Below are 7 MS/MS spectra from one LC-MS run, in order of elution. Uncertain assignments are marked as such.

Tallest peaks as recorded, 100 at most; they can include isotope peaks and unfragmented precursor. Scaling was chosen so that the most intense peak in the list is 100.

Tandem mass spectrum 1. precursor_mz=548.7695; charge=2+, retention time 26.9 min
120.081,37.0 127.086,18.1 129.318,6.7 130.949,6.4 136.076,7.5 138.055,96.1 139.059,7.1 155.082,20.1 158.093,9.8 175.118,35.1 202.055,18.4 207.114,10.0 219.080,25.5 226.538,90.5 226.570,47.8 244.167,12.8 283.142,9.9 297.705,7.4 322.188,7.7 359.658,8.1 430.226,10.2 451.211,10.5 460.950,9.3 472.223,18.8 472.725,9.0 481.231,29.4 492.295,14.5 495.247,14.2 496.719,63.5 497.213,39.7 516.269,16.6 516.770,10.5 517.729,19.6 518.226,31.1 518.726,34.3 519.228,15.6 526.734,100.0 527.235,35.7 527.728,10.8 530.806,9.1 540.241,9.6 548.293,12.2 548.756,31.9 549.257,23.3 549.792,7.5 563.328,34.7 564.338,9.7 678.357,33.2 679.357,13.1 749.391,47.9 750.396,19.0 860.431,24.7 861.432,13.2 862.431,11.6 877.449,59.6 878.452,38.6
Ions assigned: none made
Peptide: no peptide assigned
Some peaks fit a peptide that may have been co-isolated: AM[Oxidation]QADAAVFR, charge 2, m/z 548.27; its peaks: y1 175.118, b2 219.080, y2 322.188, y4 492.295, y5 563.328, y6 678.357, y7 749.391, y8 877.449

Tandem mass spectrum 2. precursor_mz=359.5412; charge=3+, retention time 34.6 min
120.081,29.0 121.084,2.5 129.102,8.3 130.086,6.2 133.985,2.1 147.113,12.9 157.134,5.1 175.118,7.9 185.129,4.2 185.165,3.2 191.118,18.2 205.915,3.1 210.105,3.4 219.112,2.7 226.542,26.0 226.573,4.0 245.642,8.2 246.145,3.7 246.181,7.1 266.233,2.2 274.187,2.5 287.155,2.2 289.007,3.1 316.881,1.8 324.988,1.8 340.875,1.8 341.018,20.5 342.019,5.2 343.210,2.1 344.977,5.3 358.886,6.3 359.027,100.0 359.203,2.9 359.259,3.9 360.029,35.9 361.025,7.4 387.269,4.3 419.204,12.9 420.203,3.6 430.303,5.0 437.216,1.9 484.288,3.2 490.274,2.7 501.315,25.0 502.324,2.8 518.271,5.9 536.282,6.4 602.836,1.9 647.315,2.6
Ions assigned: none made
Peptide: unknown

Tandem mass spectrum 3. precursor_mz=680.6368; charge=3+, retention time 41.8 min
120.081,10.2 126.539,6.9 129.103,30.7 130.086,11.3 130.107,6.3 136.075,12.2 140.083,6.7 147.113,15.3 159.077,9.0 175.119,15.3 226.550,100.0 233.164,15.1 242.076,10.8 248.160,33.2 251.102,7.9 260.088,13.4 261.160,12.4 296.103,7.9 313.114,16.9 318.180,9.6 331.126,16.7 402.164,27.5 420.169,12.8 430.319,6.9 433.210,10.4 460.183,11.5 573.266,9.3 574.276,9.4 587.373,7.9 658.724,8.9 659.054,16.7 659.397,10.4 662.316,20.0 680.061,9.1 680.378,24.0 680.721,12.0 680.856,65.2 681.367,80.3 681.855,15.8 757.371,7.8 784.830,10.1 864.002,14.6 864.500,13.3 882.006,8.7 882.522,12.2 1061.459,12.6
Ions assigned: none made
Peptide: unidentified

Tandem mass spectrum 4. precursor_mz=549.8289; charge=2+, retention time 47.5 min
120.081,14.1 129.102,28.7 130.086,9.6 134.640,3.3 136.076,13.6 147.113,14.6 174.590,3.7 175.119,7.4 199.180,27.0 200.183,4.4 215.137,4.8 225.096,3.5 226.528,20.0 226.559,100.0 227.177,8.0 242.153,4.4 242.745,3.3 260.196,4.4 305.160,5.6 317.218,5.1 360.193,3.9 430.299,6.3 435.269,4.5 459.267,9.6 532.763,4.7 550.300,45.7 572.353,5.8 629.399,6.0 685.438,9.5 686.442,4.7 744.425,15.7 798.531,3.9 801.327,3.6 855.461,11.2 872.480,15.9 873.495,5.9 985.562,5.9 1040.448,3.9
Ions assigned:
mz,ion
147.113,y1
260.196,y2
317.218,y3
430.299,y4
629.399,y6
744.425,y7
872.480,y8
985.562,y9
227.177,b2
129.102,y1-H2O
130.086,y1-NH3
855.461,y8-NH3
199.180,a2
200.183,a2 isotope
Peptide: ILQDAQLGLK
Confidence: secure
Also possible: nothing close
PTMs: none | Bond coverage: 8 of 9 | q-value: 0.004 | From protein: Serine/threonine-protein kinase TOR (FOMPIDRAFT_1030078, S8E905) | Location: 231-240 | Residues whose order the peaks leave open: A5-Q6

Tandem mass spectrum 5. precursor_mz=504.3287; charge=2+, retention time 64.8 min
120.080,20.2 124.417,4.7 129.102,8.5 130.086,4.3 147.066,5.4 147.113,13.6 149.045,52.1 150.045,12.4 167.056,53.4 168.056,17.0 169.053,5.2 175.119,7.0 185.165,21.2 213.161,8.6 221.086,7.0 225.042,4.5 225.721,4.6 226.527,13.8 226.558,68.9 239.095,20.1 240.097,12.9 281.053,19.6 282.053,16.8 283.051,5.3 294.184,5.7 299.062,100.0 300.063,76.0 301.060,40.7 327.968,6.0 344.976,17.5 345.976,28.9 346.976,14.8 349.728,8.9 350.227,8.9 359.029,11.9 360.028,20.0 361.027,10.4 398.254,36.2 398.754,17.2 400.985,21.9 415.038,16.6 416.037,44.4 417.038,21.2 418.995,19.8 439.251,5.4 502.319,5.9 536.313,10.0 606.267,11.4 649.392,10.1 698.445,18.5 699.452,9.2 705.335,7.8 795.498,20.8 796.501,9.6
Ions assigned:
mz,ion
147.113,y1
502.319,y4
698.445,y6
349.728,y6++
795.498,y7
398.254,y7++
213.161,b2
129.102,y1-H2O
130.086,y1-NH3
185.165,a2
398.754,y7++ isotope
699.452,y6 isotope
796.501,y7 isotope
Peptide: LVPPVELIK
Confidence: favoured
Also possible: nothing close

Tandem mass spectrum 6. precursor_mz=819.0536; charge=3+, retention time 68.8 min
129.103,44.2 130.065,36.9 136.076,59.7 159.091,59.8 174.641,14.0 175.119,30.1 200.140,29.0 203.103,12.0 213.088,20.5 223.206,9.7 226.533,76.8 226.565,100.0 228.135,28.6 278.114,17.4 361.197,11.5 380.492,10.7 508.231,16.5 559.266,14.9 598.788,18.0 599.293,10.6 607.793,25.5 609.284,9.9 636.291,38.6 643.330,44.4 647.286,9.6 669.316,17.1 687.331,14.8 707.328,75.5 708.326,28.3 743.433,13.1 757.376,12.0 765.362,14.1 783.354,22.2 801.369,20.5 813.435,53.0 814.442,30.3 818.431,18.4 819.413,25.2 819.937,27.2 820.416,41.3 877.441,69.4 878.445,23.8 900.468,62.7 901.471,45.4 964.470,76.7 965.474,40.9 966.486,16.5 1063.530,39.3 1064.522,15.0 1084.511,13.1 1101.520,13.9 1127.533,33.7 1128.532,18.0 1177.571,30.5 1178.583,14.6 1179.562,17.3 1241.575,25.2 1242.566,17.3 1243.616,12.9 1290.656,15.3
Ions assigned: none made
Peptide: no confident match

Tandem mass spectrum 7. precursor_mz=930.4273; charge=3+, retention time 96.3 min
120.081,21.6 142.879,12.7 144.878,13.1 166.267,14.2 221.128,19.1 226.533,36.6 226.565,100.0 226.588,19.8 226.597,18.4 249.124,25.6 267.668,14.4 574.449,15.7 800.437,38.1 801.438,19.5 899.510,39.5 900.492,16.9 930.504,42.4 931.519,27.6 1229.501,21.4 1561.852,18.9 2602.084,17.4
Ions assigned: none made
Peptide: not identified

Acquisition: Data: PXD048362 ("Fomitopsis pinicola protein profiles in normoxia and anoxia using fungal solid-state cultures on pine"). The sample was prepared from Fomitopsis pinicola. The protein sample was treated with trypsin for digestion. The mass spectrometer was Orbitrap Exploris 480.